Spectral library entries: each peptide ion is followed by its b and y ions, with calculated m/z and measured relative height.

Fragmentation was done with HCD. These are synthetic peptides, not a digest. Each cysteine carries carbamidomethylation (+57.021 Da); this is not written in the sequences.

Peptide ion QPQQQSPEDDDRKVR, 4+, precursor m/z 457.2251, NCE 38
175.12 22 y1
226.12 4 b2
274.19 4 y2
279.70 18 y4++
337.21 42 y5++
354.18 12 b3
377.19 9 y9+++
394.72 18 y6++
402.28 7 y3
452.24 17 y7++
482.24 10 b4
516.76 26 y8++
558.38 4 y4
565.28 100 y9++
608.80 22 y10++
610.29 4 b5

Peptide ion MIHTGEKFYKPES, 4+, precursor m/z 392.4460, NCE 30
106.05 6 y1
235.09 4 y2
332.15 100 y3
362.18 4 y9+++
382.19 11 b3
385.69 6 y6++
399.20 4 b7++
412.55 4 b10+++
441.55 17 y11+++
444.90 4 b11+++
449.74 10 y7++
460.24 28 y4
479.25 4 y12+++
514.26 6 y8++
542.77 9 y9++
554.27 6 b9++
593.29 24 y10++
618.32 3 b10++
623.30 27 y5
661.82 10 y11++
669.30 3 b6
770.37 16 y6
898.47 4 y7

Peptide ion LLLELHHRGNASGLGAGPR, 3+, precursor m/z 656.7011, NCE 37
175.12 27 y1
227.18 39 b2
457.25 9 y5
556.80 14 y12++
625.33 51 y13++
693.86 62 y14++
714.39 10 y8
750.40 47 y15++
814.92 65 y16++
871.46 100 y17++
928.01 22 y18++
956.49 20 y11

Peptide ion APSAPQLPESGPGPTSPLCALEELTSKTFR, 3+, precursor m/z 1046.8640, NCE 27
169.10 4 b2
175.12 4 y1
256.13 10 b3
322.19 3 y2
327.17 22 b4
370.21 1 y6++
423.24 7 y3
424.22 1 b5
426.75 1 y7++
491.27 2 y8++
551.33 3 y4
552.28 10 b6
555.79 2 y9++
612.34 4 y10++
638.36 10 y5
647.85 2 y11++
665.36 64 b7
727.87 6 y12++
739.41 11 y6
762.41 2 b8
832.94 17 y14++
852.49 8 y7
876.45 6 y15++
891.46 5 b9
926.98 1 y16++
975.50 8 y17++
978.49 5 b10
981.54 9 y8
1004.01 1 y18++
1035.51 11 b11
1052.54 19 y19++
1081.05 15 y20++
1110.58 12 y9
1124.57 10 y21++
1132.56 1 b12
1189.09 2 y22++
1189.58 9 b13
1223.66 8 y10
1237.62 100 y23++
1294.16 8 y24++
1358.19 2 y25++
1358.68 4 b27++
1387.69 3 b15
1406.71 28 y26++
1442.23 1 y27++
1454.73 4 y12
1474.72 6 b16
1485.75 4 y28++
1567.81 1 y13
1664.87 8 y14
1684.85 1 b18
1751.90 2 y15
1844.88 1 b19

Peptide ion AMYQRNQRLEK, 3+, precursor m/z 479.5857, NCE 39
147.11 11 y1
203.08 7 b2
276.16 4 y2
389.24 3 y3
524.76 5 b8++
536.30 18 y8++
581.30 1 b9++
617.84 100 y9++
645.82 2 b10++
650.31 1 b5
673.40 3 y5
683.36 45 y10++
787.44 8 y6
1048.51 1 b8

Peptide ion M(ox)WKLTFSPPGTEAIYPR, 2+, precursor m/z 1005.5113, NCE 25
175.12 10 y1
272.17 12 y2
334.12 14 b2
435.24 11 y3
462.22 16 b3
575.30 38 b4
676.35 16 b5
823.42 20 b6
838.95 15 y15++
910.45 64 b7
1100.57 100 y10
1187.61 40 y11
1334.67 22 y12
1435.72 16 y13

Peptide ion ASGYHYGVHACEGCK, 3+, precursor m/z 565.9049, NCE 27
147.11 11 y1
159.08 14 b2
216.10 3 b3
307.14 2 y2
362.64 3 y6++
364.16 11 y3
379.16 2 b4
431.17 25 y7++
480.70 3 y8++
486.72 34 b9++
493.21 6 y4
509.22 18 y9++
516.22 10 b5
522.24 12 b10++
590.75 55 y10++
602.25 5 b11++
653.24 23 y5
659.28 100 y11++
666.77 9 b12++
679.28 5 b6
695.29 10 b13++
724.28 46 y6
736.30 5 b7
740.81 19 y12++
769.32 86 y13++
775.30 19 b14++
812.84 34 y14++
835.37 18 b8
861.33 8 y7
972.43 6 b9
1017.42 11 y9
1180.49 7 y10

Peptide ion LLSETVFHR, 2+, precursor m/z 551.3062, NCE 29
175.12 8 y1
227.18 23 b2
312.18 5 y2
314.21 4 b3
330.18 2 y5++
394.71 2 y6++
438.22 19 y7++
459.25 13 y3
494.76 13 y8++
558.31 9 y4
659.36 21 y5
788.40 14 y6
875.44 100 y7
927.49 1 b8
988.52 10 y8